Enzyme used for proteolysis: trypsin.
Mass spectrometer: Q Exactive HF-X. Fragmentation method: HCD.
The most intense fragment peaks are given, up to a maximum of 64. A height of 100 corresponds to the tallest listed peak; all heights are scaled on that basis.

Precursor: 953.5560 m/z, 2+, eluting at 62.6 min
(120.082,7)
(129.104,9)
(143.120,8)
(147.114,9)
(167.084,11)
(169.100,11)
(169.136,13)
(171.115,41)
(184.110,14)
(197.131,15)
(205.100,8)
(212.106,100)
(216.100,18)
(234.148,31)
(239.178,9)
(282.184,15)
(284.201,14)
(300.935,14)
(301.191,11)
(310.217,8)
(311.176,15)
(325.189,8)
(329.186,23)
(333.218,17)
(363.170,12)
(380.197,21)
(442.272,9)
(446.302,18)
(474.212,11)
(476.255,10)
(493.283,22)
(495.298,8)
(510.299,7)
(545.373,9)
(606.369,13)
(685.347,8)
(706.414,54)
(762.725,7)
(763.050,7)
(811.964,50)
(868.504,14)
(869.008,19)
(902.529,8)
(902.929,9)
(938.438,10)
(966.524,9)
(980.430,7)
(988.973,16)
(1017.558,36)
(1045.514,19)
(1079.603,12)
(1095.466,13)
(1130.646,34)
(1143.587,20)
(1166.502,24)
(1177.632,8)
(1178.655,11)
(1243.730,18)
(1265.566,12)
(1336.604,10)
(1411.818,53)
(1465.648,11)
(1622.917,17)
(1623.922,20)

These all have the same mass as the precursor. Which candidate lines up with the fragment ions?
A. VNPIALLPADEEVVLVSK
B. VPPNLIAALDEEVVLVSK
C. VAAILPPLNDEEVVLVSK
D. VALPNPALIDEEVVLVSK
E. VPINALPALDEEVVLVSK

Answer: D
Tally of matched b and y ions: 11 for A, 9 for B, 9 for C, 17 for D and 13 for E.

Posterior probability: 99%
Peak annotations: 129.104 y1-H2O; 143.120 a2; 147.114 y1; 171.115 b2; 234.148 y2; 282.184 int(ALP); 284.201 b3; 325.189 int(LPN); 333.218 y3; 380.197 int(PNPA); 446.302 y4; 493.283 int(PNPAL); 495.298 b5; 510.299 int(PALID); 545.373 y5; 606.369 int(PNPALI); 706.414 y13 2+; 811.964 y15 2+; 868.504 y16 2+; 869.008 y16 2+ iso1; 902.529 y8; 1017.558 y9; 1130.646 y10; 1243.730 y11; 1411.818 y13; 1622.917 y15; 1623.922 y15 iso1